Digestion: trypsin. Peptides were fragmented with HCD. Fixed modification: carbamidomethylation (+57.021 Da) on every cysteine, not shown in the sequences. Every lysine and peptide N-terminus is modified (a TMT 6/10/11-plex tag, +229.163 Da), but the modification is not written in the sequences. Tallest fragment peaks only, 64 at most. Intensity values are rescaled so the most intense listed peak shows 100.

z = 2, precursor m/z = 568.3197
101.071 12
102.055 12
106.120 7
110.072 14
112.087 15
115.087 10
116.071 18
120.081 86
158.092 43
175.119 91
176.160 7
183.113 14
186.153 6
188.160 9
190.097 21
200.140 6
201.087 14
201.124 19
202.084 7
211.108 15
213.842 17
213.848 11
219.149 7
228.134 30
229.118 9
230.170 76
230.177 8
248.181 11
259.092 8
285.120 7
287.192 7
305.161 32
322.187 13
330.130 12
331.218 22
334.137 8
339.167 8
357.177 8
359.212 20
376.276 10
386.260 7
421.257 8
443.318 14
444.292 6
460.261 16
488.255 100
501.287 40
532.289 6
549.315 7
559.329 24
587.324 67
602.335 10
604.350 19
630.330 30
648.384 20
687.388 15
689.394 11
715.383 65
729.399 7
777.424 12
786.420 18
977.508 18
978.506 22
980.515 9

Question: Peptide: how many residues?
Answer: Its length is 7 residues.

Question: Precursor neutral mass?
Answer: With 1.00728 as the proton mass, (m/z − 1.00728) × 2 = 1134.625 Da.

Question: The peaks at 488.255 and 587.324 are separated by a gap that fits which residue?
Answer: Here the gap is 99.069, a match for valine (V) with its residue mass of 99.068.

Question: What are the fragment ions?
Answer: 101.071 Imm-Q, 102.055 Imm-E, 112.087 Imm-R-17, 120.081 Imm-F, 158.092 y1-17, 175.119 y1, 200.140 internal VQ-28, 201.124 internal EV-28, 211.108 internal EV-18, 228.134 internal VQ, 229.118 internal EV, 230.170 whole tag, 305.161 y2-17, 322.187 y2, 331.218 a1, 339.167 internal EVQ-18, 357.177 internal EVQ, 359.212 b1, 421.257 y3, 460.261 a2, 488.255 b2, 532.289 y4-17, 549.315 y4, 559.329 a3, 587.324 b3, 648.384 y5, 687.388 a4, 715.383 b4, 777.424 y6

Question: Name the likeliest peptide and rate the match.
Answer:
1) EEVQVFR [confident, 99%]

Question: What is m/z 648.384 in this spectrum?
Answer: m/z 648.384 = y5; the last 5 residues (VQVFR), charge 1+.